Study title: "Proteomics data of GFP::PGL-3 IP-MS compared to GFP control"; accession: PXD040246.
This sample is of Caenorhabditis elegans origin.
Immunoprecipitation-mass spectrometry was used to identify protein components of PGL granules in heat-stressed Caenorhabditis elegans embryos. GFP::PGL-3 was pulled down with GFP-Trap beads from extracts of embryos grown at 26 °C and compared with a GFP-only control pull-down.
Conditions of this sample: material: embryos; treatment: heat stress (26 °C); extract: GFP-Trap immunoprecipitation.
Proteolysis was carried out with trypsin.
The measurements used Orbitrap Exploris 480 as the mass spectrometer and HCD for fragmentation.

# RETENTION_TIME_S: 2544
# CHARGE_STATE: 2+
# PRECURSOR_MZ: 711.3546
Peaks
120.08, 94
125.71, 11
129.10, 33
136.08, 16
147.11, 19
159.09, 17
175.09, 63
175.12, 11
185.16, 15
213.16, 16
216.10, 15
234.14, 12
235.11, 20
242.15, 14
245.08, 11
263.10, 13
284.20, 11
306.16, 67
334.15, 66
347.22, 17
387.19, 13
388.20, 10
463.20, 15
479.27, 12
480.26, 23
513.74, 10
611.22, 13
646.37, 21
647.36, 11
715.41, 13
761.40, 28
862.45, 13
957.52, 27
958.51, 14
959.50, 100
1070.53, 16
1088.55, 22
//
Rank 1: FWEPTN(deam)GEIISK 80%
Ions assigned:
  120.08 immonium F
  129.10 y1-H2O
  147.11 y1
  159.09 immonium W
  234.14 y2
  306.16 a2
  334.15 b2
  347.22 y3
  463.20 b3
  480.26 y9++
  646.37 y6
  761.40 y7
  862.45 y8
  959.50 y9
  1070.53 y10-H2O
  1088.55 y10